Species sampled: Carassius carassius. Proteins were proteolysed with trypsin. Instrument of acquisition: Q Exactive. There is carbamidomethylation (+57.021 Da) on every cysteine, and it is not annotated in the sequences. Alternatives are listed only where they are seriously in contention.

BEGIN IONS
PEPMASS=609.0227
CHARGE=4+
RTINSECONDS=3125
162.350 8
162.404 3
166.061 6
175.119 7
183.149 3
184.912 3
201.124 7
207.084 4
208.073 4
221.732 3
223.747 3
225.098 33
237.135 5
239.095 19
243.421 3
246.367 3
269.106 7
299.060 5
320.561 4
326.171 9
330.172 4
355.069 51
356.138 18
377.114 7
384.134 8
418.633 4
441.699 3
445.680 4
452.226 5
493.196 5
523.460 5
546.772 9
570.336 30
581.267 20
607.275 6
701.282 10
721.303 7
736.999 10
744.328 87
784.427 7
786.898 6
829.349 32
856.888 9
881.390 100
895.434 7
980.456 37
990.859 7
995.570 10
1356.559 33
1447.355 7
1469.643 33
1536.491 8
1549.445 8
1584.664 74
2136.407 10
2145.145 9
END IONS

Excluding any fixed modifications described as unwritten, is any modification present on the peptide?
No, none to report.

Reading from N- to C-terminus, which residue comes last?
That is arginine (R).

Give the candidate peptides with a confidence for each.
SHMHDLKDITCDVHYENYR 99%

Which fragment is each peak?
- 881.39: y6
- 744.33: y5
- 1584.66: y12
- 980.46: y7
- 1469.64: y11
- 1356.56: y10
- 225.10: b2
- 581.27: y4
- 356.14: b3
- 737.00: y17³⁺
- 856.89: y13²⁺
- 384.13: int MHD
- 377.11: int TCD
- 269.11: int HM
- 721.30: b6
- 175.12: y1
- 493.20: b4
- 452.23: y3
- 237.14: int VH
- 207.08: b2-H2O